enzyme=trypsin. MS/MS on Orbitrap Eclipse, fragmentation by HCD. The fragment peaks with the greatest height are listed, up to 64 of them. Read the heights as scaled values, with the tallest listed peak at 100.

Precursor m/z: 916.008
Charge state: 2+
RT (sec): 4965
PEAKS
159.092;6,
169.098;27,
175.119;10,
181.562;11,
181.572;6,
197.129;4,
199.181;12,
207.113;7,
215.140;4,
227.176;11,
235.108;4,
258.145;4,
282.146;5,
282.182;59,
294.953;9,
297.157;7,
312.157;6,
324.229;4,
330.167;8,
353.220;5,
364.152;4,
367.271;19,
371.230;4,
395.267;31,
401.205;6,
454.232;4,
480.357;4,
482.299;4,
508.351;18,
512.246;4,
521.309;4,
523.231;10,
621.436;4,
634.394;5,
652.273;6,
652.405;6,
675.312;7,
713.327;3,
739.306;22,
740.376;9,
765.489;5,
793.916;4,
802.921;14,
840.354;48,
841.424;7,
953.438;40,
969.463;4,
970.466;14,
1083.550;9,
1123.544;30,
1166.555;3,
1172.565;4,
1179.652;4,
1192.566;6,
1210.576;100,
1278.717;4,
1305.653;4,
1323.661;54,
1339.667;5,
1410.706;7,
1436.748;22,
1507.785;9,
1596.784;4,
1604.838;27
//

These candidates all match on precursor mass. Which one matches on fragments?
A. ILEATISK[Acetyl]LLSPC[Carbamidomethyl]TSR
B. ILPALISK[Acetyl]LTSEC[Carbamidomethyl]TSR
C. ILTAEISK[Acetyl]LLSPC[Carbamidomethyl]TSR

Choice B (ILPALISK[Acetyl]LTSEC[Carbamidomethyl]TSR).

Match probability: 99%
Annotation: internal PA = 169.098 | y1 = 175.119 | internal LT-H2O = 197.129 | a2 = 199.181 | internal LT = 215.140 | b2 = 227.176 | internal SK[Acetyl] = 258.145 | internal LPA = 282.182 | b3 = 324.229 | internal ISK[Acetyl]-H2O = 353.220 | a4 = 367.271 | internal ISK[Acetyl] = 371.230 | b4 = 395.267 | a5 = 480.357 | internal PALIS = 482.299 | b5 = 508.351 | y4 = 523.231 | b6 = 621.436 | y5 = 652.273 | internal PALISK[Acetyl] = 652.405 | y6 = 739.306 | y14-H2O^2+ = 793.916 | y14^2+ = 802.921 | y7 = 840.354 | y8 = 953.438 | y9 = 1123.544 | y10-H2O = 1192.566 | y10 = 1210.576 | y11-H2O = 1305.653 | y11 = 1323.661 | y12 = 1436.748 | y13 = 1507.785 | y14 = 1604.838